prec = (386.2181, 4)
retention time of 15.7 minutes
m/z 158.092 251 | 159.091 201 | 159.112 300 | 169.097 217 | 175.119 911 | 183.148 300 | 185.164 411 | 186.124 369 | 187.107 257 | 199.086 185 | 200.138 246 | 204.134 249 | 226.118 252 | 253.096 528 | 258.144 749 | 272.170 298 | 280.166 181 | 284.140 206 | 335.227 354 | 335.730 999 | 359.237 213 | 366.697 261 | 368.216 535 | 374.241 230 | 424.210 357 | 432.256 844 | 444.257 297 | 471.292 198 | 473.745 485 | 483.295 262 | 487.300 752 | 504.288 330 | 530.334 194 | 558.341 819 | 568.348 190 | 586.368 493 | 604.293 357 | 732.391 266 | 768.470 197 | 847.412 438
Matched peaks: [(204.13, "y2"), (159.11, "y3++"), (374.24, "y4"), (604.29, "y6"), (732.39, "y7"), (366.70, "y7++"), (847.41, "y8"), (424.21, "y8++"), (473.75, "y9++"), (186.12, "b2"), (483.30, "b5"), (187.11, "y2-NH3"), (169.10, "b2-NH3")]
First choice: GKPSIIVDKDDGLGK
Confidence: 99%
Calculated monoisotopic mass: 1540.8461 Da | Matched intensity: 27% | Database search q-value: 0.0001 | Neutral mass: 1540.843 Da

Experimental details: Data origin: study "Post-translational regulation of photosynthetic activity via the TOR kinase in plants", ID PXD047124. Taxonomy: Nicotiana benthamiana. Conditions of this sample: material: leaf; treatment: biotin labelling; extract: streptavidin enrichment of biotinylated proteins. Cleaved with trypsin. Fragment spectra were generated by HCD and measured on Q Exactive.